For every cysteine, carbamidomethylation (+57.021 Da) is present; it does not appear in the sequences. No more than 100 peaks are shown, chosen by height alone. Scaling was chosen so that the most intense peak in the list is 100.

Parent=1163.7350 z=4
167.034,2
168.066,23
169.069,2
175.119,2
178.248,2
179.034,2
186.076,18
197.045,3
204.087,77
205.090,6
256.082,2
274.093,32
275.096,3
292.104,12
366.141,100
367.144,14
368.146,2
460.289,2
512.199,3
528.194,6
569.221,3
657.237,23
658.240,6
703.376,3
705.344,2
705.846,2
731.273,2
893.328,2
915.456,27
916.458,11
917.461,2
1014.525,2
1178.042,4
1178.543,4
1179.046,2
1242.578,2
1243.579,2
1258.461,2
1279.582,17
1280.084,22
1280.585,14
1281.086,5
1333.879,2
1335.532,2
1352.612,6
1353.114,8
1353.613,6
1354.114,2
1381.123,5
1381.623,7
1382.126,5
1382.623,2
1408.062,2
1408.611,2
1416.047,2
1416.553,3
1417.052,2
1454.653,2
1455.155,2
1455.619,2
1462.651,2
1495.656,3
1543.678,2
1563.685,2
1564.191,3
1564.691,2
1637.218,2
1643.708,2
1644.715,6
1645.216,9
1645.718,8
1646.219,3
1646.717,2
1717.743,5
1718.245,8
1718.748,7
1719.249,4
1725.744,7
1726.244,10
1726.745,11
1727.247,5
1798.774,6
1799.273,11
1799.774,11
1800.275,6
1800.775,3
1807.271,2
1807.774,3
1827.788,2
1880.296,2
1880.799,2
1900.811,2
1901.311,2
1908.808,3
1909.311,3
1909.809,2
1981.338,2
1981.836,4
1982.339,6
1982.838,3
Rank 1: GLTFQQNASSM[Oxidation]CVPDQDTAIR, glycosylated (about 2296 Da of glycan, composition uncertain), taking the precursor as the M+1 isotope peak
Assignment confidence: probable, 90%
Labelled peaks: {"175.12": "y1 +R", "460.29": "y4 +TAI", "703.38": "y6 +QD", "915.46": "y8 +PD", "1014.53": "y9 +V", "1408.61": "y12 +SM[Oxidation]C", "1495.66": "y13 +S", "168.07": "HexNAc-2H2O oxonium", "186.08": "HexNAc-H2O oxonium", "204.09": "HexNAc oxonium", "366.14": "HexHexNAc oxonium", "512.20": "HexHexNAcFuc oxonium", "528.19": "Hex2HexNAc oxonium", "1178.04": "Y0++", "1279.58": "Y1++", "1352.61": "Y1+Fuc++", "1381.12": "Y2++", "169.07": "HexNAc-2H2O oxonium isotope", "205.09": "HexNAc oxonium isotope", "367.14": "HexHexNAc oxonium isotope", "368.15": "HexHexNAc oxonium 2nd isotope", "916.46": "y8 isotope", "917.46": "y8 2nd isotope", "1178.54": "Y0++ isotope", "1179.05": "Y0++ 2nd isotope", "1280.08": "Y1++ isotope", "1280.59": "Y1++ 2nd isotope", "1281.09": "Y1++ 3rd isotope", "1353.11": "Y1+Fuc++ isotope", "1353.61": "Y1+Fuc++ 2nd isotope", "1354.11": "Y1+Fuc++ 3rd isotope", "1381.62": "Y2++ isotope", "1382.13": "Y2++ 2nd isotope", "1382.62": "Y2++ 3rd isotope"}

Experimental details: The sample was obtained from Homo sapiens. Proteins were subjected to digestion with trypsin. Tandem mass spectra were obtained on Orbitrap Fusion Lumos by means of HCD fragmentation.